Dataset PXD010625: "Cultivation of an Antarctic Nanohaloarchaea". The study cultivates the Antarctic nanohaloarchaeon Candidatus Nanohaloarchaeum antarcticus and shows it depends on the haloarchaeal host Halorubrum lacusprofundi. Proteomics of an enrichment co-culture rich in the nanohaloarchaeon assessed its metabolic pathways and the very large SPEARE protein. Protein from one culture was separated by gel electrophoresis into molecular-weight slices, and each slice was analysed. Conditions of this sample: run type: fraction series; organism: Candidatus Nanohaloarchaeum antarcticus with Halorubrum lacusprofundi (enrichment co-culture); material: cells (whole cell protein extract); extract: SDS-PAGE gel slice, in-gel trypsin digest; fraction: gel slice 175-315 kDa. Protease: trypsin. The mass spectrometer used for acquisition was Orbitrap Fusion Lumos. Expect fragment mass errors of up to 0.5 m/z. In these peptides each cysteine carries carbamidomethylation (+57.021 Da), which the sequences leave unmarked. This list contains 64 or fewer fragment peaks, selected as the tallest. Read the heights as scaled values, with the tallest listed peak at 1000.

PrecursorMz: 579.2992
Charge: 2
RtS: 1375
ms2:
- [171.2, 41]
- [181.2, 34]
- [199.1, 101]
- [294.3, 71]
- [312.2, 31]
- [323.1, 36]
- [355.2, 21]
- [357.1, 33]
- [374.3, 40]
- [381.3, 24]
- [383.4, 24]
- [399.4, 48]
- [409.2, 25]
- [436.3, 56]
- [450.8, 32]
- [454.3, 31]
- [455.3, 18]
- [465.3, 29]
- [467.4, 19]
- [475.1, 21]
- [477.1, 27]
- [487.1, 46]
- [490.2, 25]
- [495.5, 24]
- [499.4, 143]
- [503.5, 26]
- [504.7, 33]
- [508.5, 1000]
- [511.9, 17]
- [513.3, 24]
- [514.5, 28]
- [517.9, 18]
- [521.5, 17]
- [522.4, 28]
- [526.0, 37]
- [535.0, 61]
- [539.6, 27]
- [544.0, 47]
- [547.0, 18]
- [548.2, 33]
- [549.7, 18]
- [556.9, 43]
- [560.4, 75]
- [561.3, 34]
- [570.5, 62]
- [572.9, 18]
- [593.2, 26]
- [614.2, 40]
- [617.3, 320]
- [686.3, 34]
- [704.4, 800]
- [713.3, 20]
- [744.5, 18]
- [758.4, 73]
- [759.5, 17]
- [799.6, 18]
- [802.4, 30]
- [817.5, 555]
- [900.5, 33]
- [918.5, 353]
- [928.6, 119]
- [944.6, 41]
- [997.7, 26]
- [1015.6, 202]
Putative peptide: AAPTLSGGEAQR
Reliability: 99%
Elemental formula: C47H80N16O18
Precursor error: +0.2 ppm
Intensity explained: 70%
Cleavages seen: 9 of 11
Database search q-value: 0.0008
Measured neutral mass: 1156.584 Da
Marked peaks: y3+ = 374.3 | y4+ = 503.5 | y5+ = 560.4 | y6+ = 617.3 | y7+ = 704.4 | y8+ = 817.5 | y9+ = 918.5 | y10+ = 1015.6 | y10++ = 508.5 | y11++ = 544.0 | b5+ = 454.3 | y7-H2O+ = 686.3 | y9-H2O+ = 900.5 | y10-H2O++ = 499.4 | b5-H2O+ = 436.3 | y5+ iso1 = 561.3